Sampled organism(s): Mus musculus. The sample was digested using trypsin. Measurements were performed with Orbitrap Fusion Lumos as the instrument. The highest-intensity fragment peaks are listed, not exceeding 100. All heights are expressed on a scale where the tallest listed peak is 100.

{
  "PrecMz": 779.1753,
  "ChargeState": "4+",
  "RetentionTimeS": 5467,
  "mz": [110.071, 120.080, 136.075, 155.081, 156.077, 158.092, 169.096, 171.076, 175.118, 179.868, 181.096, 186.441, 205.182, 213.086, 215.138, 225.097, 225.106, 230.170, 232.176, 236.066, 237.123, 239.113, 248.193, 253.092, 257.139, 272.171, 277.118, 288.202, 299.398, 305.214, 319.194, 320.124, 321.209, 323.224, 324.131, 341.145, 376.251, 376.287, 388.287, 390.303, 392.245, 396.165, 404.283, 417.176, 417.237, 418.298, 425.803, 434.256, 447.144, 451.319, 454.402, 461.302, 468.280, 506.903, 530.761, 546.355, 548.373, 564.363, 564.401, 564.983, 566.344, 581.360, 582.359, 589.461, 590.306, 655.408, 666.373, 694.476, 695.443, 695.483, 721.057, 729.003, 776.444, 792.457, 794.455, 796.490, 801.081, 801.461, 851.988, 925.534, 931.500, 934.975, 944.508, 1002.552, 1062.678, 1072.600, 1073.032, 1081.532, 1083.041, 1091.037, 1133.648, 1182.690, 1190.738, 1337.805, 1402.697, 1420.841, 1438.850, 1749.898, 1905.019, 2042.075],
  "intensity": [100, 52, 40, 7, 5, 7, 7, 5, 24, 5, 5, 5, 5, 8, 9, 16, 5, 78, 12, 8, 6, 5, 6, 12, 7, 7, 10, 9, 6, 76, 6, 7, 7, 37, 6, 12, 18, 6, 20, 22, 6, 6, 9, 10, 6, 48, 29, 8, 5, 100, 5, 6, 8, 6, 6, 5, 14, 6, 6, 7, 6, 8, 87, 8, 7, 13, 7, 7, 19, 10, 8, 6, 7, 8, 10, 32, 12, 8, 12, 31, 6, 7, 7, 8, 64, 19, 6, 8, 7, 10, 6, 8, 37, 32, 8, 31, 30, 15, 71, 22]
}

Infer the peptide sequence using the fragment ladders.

The neutral mass of the precursor (m/z 779.1753, 4+) is 3112.672 Da.

The y ladder begins at 19.018 (water plus a proton) and is read from the C-terminus:
y1 451.319: +432.301 = K(+304.21)
y2 582.359: +131.040 = M
y3 695.443: +113.084 = L/I
y4 796.490: +101.047 = T
y5 925.534: +129.044 = E
y6 1072.600: +147.066 = F
Final y -> MH+: 2041.08 = unidentified residues

b ions in order from the N-terminus, measured from a proton (1.007):
b1 418.298: +417.291 = L/I with the terminal +304.21
b? 1062.678: +644.380 = unidentified residues
b? 1190.738: +128.060 = Q
b? 1337.805: +147.067 = F
b? 1438.850: +101.045 = T
b? 1905.019: +466.169 = unidentified residues
b? 2042.075: +137.056 = H

What the steps support is [TMTpro]-L<gap 644.380>QFT<gap 466.169>HFETLMK[TMTpro]; they leave the rest open. Each L may be isoleucine.

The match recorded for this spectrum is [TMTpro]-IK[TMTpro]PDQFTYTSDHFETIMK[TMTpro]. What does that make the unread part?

K[TMTpro]PD accounts for the 644.380 gap (calc. 644.382).
YTSD accounts for the 466.169 gap (calc. 466.170).
The whole peptide comes to 3112.672 Da, against 3112.672 measured.

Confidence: 99%
Ions assigned: Imm-H = 110.071 | Imm-F = 120.080 | Imm-Y = 136.075 | int PD = 213.086 | int TI = 215.138 | int DH-28 = 225.097 | int DH = 253.092 | int FE = 277.118 | cleaved tag = 305.214 | int PDQ = 341.145 | a1 = 390.303 | b1 = 418.298 | b2^2+ = 425.803 | y1 = 451.319 | y2 = 582.359 | y3 = 695.443 | b8-18^2+ = 792.457 | y4 = 796.490 | b8^2+ = 801.461 | b9^2+ = 851.988 | y5 = 925.534 | b11-17^2+ = 944.508 | b4 = 1062.678 | y6 = 1072.600 | b5 = 1190.738 | b6 = 1337.805 | b7-18 = 1420.841 | b7 = 1438.850 | b11 = 1905.019 | b12 = 2042.075